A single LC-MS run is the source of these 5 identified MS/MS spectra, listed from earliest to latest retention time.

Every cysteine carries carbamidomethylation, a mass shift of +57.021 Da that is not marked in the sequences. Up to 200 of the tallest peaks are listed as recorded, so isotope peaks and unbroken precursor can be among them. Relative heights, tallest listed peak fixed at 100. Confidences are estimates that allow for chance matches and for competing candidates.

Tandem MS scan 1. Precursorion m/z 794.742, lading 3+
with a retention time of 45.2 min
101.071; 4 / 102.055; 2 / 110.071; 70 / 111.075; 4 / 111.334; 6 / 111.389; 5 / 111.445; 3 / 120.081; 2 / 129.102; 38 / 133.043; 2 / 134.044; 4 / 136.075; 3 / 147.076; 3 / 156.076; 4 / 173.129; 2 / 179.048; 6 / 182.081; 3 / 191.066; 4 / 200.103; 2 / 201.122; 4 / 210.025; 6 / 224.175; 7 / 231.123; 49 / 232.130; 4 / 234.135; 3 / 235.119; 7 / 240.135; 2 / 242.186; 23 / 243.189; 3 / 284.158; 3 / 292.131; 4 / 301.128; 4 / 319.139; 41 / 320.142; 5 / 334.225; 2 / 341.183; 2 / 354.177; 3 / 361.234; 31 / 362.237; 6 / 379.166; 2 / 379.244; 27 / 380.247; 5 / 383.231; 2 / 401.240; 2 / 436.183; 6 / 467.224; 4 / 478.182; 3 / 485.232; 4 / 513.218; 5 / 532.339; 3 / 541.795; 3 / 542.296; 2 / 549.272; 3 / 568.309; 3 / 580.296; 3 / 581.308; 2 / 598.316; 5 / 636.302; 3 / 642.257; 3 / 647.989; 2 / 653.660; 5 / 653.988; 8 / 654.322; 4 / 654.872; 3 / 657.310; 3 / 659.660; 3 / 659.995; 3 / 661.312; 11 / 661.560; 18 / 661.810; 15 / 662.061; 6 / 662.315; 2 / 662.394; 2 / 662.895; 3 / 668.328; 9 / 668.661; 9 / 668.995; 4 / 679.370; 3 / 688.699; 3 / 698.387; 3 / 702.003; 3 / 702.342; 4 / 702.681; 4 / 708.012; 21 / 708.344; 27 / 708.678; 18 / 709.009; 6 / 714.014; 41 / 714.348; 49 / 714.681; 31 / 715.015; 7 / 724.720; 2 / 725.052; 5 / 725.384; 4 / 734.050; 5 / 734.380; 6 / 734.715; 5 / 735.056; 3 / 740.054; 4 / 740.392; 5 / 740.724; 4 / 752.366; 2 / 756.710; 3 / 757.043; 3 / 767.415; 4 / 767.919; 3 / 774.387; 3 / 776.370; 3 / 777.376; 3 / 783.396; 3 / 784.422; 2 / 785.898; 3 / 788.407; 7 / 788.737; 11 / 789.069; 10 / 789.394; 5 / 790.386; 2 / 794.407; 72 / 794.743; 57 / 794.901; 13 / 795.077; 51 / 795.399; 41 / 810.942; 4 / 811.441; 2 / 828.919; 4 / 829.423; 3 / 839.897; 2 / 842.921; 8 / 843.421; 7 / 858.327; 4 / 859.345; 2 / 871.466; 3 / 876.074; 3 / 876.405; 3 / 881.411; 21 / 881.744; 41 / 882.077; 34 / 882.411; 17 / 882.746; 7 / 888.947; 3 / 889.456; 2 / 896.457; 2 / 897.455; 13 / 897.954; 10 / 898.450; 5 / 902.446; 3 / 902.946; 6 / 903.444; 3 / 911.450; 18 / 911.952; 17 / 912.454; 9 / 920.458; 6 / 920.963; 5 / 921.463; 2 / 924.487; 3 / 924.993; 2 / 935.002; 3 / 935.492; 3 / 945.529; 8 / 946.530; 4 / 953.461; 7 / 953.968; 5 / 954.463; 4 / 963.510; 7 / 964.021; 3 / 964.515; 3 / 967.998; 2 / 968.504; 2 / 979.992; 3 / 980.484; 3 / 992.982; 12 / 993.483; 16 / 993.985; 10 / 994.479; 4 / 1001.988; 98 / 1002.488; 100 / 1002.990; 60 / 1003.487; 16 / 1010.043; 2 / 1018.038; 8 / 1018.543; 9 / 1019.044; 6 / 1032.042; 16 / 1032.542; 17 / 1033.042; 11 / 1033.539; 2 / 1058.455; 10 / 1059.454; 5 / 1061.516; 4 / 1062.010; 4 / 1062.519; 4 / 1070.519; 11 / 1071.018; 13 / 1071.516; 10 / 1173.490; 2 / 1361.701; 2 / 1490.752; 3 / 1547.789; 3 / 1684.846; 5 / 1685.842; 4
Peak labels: y1 182.08, y2 319.14, y4 513.22, y5 642.26, y9 1058.46, y14²⁺ 839.90, y16²⁺ 953.46, y17²⁺ 1001.99, y17³⁺ 668.33, y18²⁺ 1070.52, y18³⁺ 714.01, y19³⁺ 756.71, b2 242.19, b3 379.24, b16²⁺ 935.00, b17²⁺ 963.51, b18²⁺ 1032.04, y2-H2O 301.13, y17-H2O²⁺ 992.98, y17-NH3²⁺ 993.48, y18-H2O²⁺ 1061.52, b2-H2O 224.18, b3-H2O 361.23, parent-H2O³⁺ 788.41, parent-NH3³⁺ 788.74, parent³⁺ 794.41, int. SI-CO 173.13, int. SI 201.12, int. HP 235.12, imm E 102.06, imm H 110.07, imm Y 136.08, imm H M+1 111.08, b2 M+1 243.19, y2 M+1 320.14, b3-H2O M+1 362.24, b3 M+1 380.25, y17³⁺ M+1 668.66, y17³⁺ M+2 669.00, y18³⁺ M+1 714.35, y18³⁺ M+2 714.68, y18³⁺ M+3 715.02, y19³⁺ M+1 757.04, parent-NH3³⁺ M+1 789.07, parent³⁺ M+1 794.74, parent³⁺ M+2 795.08, y16²⁺ M+1 953.97, y16²⁺ M+2 954.46, y17-NH3²⁺ M+1 993.99, y17-NH3²⁺ M+2 994.48, y17²⁺ M+1 1002.49, y17²⁺ M+2 1002.99, y17²⁺ M+3 1003.49, b18²⁺ M+1 1032.54, b18²⁺ M+2 1033.04, b18²⁺ M+3 1033.54, y9 M+1 1059.45, y18-H2O²⁺ M+1 1062.01, y18-H2O²⁺ M+2 1062.52, y18²⁺ M+1 1071.02, y18²⁺ M+2 1071.52
Best candidate: LKHPNIVRLHDSISEEGHHY isolated at M+1
Assignment confidence: 99%
Also possible: none found
Explained intensity: 55%
Bonds covered: 11 of 19

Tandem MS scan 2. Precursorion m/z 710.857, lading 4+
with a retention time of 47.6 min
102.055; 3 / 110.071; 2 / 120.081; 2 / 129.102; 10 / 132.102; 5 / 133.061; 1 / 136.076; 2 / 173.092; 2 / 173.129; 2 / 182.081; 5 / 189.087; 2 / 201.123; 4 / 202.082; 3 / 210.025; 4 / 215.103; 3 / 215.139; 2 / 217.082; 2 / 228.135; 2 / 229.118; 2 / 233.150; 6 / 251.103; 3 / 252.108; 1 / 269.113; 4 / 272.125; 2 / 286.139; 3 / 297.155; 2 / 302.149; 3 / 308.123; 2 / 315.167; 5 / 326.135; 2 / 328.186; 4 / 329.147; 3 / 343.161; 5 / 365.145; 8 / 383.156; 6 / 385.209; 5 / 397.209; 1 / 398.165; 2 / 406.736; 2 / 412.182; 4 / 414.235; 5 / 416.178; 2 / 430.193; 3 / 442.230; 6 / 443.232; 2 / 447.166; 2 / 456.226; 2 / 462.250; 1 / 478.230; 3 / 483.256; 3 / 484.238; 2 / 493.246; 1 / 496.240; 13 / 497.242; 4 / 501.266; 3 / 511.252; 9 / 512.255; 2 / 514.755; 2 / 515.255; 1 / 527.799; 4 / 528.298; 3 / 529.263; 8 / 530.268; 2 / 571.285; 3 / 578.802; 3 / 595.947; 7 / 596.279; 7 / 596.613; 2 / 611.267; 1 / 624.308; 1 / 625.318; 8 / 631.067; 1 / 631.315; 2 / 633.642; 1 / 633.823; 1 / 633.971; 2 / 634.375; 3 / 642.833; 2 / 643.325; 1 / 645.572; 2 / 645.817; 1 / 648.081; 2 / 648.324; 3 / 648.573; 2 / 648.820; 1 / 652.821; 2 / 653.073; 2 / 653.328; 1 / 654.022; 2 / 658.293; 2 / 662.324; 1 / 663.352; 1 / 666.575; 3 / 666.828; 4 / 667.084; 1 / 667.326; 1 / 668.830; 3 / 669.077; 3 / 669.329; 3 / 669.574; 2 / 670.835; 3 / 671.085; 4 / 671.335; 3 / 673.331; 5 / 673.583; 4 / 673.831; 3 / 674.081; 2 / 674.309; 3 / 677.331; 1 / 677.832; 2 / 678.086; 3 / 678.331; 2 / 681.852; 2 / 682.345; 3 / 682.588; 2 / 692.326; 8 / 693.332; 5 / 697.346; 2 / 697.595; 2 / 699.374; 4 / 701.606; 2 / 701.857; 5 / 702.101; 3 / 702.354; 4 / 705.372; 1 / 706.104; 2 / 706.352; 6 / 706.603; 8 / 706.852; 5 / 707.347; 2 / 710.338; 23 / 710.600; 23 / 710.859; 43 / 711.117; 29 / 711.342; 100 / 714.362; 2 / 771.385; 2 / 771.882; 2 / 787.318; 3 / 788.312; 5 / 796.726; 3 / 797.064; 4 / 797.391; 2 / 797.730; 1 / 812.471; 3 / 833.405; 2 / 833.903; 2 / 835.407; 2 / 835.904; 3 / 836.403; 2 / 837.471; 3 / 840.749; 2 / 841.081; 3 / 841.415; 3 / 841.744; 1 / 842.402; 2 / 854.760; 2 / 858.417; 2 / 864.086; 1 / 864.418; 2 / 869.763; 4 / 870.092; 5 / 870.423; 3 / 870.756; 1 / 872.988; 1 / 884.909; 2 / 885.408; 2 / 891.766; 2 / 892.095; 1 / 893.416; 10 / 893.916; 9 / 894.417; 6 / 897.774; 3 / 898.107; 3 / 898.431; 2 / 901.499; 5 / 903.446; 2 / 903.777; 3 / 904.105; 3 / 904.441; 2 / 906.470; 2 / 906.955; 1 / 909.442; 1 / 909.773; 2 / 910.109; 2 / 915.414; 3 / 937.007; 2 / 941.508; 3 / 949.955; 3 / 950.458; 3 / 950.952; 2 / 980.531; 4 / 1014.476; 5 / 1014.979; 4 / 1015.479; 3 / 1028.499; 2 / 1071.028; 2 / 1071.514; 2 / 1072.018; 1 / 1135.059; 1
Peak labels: y1 132.10, y2 233.15, y5 571.29, y6 699.37, y7 812.47, y7²⁺ 406.74, y8 941.51, y9²⁺ 527.80, y14²⁺ 842.40, y15²⁺ 906.47, y22⁴⁺ 681.85, b6 787.32, b7 915.41, b8 1028.50, b8²⁺ 514.76, b9²⁺ 578.80, b10²⁺ 642.83, b12²⁺ 771.39, b13²⁺ 835.90, b14²⁺ 893.42, b14³⁺ 595.95, b15²⁺ 949.96, b15³⁺ 633.64, b16²⁺ 1014.48, b17²⁺ 1071.03, b17³⁺ 714.36, b18²⁺ 1135.06, b20³⁺ 840.75, b21³⁺ 869.76, b22³⁺ 903.45, y2-H2O 215.14, y6-NH3 682.35, y8-H2O²⁺ 462.25, y14-H2O²⁺ 833.41, y14-NH3²⁺ 833.90, b10-H2O²⁺ 633.82, b14-NH3²⁺ 884.91, parent-H2O⁴⁺ 706.10, parent-NH3⁴⁺ 706.35, imm E 102.06, imm H 110.07, b8²⁺ M+1 515.26, y9²⁺ M+1 528.30, b14³⁺ M+1 596.28, b14³⁺ M+2 596.61, b15³⁺ M+1 633.97, parent-NH3⁴⁺ M+1 706.60, parent-NH3⁴⁺ M+2 706.85, b12²⁺ M+1 771.88, b13²⁺ M+1 836.40, b20³⁺ M+1 841.08, b20³⁺ M+2 841.42, b20³⁺ M+3 841.74, b21³⁺ M+1 870.09, b21³⁺ M+2 870.42, b21³⁺ M+3 870.76, b14-NH3²⁺ M+1 885.41, b14²⁺ M+1 893.92, b14²⁺ M+2 894.42, b22³⁺ M+1 903.78, b22³⁺ M+2 904.11, b22³⁺ M+3 904.44, b15²⁺ M+1 950.46, b15²⁺ M+2 950.95, b16²⁺ M+1 1014.98, b16²⁺ M+2 1015.48
Best candidate: DQEREEKIKQEQEDLELKHNSTL isolated at M+1
Assignment confidence: 99%
Also possible: none found
Explained intensity: 26%
Bonds covered: 16 of 22

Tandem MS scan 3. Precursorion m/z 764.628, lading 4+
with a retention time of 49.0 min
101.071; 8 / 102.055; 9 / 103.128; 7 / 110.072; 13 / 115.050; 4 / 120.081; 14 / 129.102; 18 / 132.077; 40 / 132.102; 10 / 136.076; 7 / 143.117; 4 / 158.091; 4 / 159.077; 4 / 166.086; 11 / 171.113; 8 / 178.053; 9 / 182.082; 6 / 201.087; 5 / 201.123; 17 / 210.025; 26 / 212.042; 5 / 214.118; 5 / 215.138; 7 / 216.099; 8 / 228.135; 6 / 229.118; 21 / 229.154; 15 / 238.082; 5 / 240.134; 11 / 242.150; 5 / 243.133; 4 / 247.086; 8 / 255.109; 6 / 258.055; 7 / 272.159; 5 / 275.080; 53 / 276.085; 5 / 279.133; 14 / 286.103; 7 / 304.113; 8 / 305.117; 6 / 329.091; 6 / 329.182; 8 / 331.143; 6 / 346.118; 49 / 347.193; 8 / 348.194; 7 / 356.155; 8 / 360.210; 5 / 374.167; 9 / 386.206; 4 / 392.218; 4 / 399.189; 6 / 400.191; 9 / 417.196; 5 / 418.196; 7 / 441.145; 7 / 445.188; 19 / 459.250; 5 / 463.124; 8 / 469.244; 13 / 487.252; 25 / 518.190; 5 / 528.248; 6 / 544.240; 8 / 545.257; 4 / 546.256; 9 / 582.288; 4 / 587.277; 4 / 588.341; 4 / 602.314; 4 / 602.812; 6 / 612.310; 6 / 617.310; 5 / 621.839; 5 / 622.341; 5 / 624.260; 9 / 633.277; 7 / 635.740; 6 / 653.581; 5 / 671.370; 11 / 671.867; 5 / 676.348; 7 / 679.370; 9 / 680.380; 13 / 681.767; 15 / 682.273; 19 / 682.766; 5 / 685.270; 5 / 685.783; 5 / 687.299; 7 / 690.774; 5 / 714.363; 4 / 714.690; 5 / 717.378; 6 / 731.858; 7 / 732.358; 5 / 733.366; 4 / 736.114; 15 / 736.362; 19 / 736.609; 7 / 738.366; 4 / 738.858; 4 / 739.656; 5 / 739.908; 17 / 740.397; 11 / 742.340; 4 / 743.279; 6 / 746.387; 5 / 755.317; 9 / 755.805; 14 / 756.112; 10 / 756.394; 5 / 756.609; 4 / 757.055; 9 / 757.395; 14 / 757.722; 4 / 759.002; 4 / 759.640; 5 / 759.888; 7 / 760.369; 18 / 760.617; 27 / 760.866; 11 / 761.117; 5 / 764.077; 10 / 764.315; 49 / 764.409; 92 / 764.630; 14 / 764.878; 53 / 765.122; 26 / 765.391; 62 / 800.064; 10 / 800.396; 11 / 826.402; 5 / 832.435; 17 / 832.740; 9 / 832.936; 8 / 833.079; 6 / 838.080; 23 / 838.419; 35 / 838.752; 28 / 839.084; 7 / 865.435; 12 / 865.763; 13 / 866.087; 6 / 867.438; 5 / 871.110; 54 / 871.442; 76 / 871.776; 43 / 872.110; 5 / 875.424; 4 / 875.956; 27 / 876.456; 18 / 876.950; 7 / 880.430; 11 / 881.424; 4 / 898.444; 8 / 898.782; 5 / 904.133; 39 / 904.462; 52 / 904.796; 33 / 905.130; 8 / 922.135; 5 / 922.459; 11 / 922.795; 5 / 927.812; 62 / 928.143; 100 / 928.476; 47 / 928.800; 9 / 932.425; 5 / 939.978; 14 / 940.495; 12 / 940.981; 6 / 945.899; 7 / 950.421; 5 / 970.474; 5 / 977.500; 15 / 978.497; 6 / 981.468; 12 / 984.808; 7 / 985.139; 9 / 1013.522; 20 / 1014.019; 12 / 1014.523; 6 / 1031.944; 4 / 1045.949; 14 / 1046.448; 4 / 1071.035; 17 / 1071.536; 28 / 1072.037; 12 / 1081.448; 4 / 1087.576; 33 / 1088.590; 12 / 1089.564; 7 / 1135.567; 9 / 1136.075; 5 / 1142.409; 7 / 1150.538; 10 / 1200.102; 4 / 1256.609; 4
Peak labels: y1 182.08, y10²⁺ 621.84, y11²⁺ 671.37, y12²⁺ 739.91, y14²⁺ 832.44, y15²⁺ 875.96, y16²⁺ 939.98, y17²⁺ 1013.52, y18²⁺ 1071.04, y18³⁺ 714.36, y19³⁺ 757.06, y20³⁺ 800.06, y21²⁺ 1256.61, y21³⁺ 838.08, y22³⁺ 871.11, y23³⁺ 904.13, y24³⁺ 927.81, y25⁴⁺ 736.11, b2 275.08, b3 346.12, b4 445.19, y15-NH3²⁺ 867.44, b2-NH3 258.06, b3-NH3 329.09, a2 247.09, parent-NH3⁴⁺ 760.37, parent⁴⁺ 764.63, int. CAV 331.14, imm Q 101.07, imm E 102.06, imm H 110.07, imm F 120.08, imm Y 136.08, b2 M+1 276.09, y10²⁺ M+1 622.34, y11²⁺ M+1 671.87, y25⁴⁺ M+1 736.36, y25⁴⁺ M+2 736.61, y19³⁺ M+1 757.40, parent-NH3⁴⁺ M+1 760.62, parent-NH3⁴⁺ M+2 760.87, parent-NH3⁴⁺ M+3 761.12, y20³⁺ M+1 800.40, y14²⁺ M+1 832.94, y21³⁺ M+1 838.42, y21³⁺ M+2 838.75, y21³⁺ M+3 839.08, y22³⁺ M+1 871.44, y22³⁺ M+2 871.78, y22³⁺ M+3 872.11, y15²⁺ M+1 876.46, y15²⁺ M+2 876.95, y23³⁺ M+1 904.46, y23³⁺ M+2 904.80, y23³⁺ M+3 905.13, y24³⁺ M+1 928.14, y24³⁺ M+2 928.48, y17²⁺ M+1 1014.02, y17²⁺ M+2 1014.52, y18²⁺ M+1 1071.54, y18²⁺ M+2 1072.04
Best candidate: NCAVVNEKDFQSGQHVIVRTSPNHRY
Assignment confidence: 99%
Also possible: none found
Explained intensity: 47%
Bonds covered: 16 of 25

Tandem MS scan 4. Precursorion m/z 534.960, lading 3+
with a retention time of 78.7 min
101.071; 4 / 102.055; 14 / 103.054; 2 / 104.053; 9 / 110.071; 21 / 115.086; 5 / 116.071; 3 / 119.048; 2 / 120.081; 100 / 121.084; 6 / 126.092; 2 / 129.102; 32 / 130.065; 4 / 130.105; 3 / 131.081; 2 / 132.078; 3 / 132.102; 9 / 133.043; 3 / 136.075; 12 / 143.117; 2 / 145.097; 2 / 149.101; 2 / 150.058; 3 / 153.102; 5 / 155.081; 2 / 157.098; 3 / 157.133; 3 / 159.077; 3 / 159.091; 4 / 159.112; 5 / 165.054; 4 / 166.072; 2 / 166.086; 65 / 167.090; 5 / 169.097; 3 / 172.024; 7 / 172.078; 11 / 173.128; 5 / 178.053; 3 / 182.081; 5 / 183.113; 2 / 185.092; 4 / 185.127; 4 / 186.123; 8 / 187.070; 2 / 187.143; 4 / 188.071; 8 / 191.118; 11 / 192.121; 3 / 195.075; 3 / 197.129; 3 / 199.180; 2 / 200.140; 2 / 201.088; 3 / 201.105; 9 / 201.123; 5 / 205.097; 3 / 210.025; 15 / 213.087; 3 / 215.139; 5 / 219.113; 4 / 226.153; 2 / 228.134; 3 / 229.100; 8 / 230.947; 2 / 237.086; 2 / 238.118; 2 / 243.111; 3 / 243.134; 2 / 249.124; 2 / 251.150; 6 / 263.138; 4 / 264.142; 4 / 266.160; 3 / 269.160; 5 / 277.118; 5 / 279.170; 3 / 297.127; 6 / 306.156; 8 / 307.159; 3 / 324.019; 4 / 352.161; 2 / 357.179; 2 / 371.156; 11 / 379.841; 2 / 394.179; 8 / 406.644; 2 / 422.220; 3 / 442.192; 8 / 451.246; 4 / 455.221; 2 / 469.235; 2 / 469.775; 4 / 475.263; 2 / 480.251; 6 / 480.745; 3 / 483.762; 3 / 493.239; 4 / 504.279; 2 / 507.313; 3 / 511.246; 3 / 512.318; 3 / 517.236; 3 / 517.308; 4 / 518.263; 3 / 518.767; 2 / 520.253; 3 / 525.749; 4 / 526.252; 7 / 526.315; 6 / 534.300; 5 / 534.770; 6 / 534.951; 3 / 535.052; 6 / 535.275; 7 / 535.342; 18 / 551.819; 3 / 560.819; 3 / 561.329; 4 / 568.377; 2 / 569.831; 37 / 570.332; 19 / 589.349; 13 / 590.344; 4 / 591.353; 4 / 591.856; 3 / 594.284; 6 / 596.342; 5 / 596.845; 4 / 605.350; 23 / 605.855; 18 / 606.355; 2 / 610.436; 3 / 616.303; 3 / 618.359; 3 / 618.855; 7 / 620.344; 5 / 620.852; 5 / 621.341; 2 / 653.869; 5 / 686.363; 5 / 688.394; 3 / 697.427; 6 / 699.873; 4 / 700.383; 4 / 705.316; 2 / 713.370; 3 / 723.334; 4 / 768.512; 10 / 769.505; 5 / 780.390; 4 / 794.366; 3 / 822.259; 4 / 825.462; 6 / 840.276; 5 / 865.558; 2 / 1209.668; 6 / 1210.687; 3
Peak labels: y1 166.09, y2 297.13, y3 394.18, b5 610.44, b7 768.51, b8 865.56, b10²⁺ 512.32, b11²⁺ 569.83, b12²⁺ 605.35, b13²⁺ 653.87, b12-H2O²⁺ 596.34, int. PSAD 371.16, int. PSADA 442.19, imm M 104.05, imm F 120.08, imm F M+1 121.08, y1 M+1 167.09, b11²⁺ M+1 570.33, b12-H2O²⁺ M+1 596.85, b12²⁺ M+1 605.86, b12²⁺ M+2 606.36
Best candidate: KRVIISAPSADAPMF
Assignment confidence: 90%
Also possible: none found
Explained intensity: 36%
Bonds covered: 8 of 14

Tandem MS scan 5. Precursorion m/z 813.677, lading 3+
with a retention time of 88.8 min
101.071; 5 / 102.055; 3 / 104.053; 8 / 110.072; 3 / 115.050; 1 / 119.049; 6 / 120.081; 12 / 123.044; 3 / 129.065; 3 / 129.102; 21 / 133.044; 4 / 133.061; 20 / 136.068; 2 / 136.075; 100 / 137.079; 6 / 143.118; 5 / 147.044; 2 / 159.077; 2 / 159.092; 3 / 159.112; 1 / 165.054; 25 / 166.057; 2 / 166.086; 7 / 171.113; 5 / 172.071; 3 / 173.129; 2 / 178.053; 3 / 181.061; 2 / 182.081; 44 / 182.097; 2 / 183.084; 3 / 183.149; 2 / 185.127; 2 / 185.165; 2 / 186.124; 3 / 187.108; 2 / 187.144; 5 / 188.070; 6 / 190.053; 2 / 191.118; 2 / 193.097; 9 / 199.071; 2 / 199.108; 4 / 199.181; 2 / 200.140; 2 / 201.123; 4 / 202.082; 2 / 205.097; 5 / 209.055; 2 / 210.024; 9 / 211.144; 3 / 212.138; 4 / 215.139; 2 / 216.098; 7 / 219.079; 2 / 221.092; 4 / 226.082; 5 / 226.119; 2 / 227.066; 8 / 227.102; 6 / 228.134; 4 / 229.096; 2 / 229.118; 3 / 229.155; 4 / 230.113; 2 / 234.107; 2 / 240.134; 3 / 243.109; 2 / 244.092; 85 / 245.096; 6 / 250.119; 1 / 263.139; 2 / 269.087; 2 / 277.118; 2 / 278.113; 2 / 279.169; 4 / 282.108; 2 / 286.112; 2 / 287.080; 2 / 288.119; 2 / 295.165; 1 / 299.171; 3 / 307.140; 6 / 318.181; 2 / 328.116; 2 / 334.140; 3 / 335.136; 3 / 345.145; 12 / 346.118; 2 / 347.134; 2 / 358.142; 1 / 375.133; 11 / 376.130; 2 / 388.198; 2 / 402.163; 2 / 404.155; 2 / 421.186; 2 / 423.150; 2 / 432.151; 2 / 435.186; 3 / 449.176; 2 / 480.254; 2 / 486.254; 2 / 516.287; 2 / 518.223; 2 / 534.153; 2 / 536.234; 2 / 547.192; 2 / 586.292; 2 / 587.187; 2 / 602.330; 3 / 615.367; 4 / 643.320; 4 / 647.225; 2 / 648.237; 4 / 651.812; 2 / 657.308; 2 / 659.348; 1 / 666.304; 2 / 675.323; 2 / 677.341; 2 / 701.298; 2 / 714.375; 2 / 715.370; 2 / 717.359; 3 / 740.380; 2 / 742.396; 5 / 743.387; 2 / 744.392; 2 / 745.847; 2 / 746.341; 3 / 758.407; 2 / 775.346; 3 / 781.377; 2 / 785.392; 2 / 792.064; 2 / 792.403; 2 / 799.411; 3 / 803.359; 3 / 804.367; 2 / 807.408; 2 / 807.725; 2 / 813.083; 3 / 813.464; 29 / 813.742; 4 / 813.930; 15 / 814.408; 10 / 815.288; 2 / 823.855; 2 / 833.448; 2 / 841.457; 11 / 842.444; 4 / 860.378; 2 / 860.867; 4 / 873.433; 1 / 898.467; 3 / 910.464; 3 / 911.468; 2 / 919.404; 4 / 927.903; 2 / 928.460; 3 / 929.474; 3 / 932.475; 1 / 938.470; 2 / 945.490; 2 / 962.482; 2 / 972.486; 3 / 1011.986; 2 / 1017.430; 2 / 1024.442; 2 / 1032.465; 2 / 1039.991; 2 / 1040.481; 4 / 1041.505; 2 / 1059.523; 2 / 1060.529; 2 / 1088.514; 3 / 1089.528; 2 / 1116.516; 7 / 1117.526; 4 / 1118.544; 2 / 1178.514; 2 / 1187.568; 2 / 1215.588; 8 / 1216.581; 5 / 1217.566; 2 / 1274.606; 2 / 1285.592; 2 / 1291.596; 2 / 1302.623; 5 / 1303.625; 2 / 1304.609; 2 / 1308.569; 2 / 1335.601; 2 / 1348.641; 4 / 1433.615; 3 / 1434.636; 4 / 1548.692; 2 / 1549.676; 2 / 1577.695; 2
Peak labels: y1 182.08, y2 345.15, y3 402.16, y7 701.30, y17²⁺ 919.40, y19²⁺ 1032.47, b2 244.09, b3 375.13, b9 1116.52, b10 1215.59, b11 1302.62, b11²⁺ 651.81, b13²⁺ 745.85, b14 1577.70, b2-H2O 226.08, b2-NH3 227.07, b11-NH3 1285.59, b15-H2O²⁺ 860.38, b15-NH3²⁺ 860.87, a2 216.10, a3 347.13, a9 1088.51, int. GG 115.05, int. VS-CO 159.11, int. NG 172.07, int. VS 187.11, int. GY-CO 193.10, int. PE-CO 199.11, int. SM 219.08, int. GY 221.09, int. PE 227.10, int. ANG 243.11, int. YV 263.14, int. GGY 278.11, int. NGGG 286.11, int. GGGY 335.14, int. CAN 346.12, int. MPE 358.14, int. GSCA 376.13, int. PEPR 480.25, int. PEPRY 643.32, imm Q 101.07, imm E 102.06, imm M 104.05, imm C(cam) 133.04, imm Y 136.08, imm Y M+1 137.08, y1 M+1 183.08, b2 M+1 245.10, b9 M+1 1117.53, b10 M+1 1216.58, b11 M+1 1303.63
Best candidate: DQMPEPRYVVSMGSCANGGGYY isolated at M+1
Assignment confidence: 90%
Also possible: none found
Explained intensity: 46%
Bonds covered: 12 of 21

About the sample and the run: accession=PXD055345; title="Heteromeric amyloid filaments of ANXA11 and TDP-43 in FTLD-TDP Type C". The specimen is from Homo sapiens. Digestion enzyme: chymotrypsin. Spectra from Q Exactive Plus, fragmentation method HCD.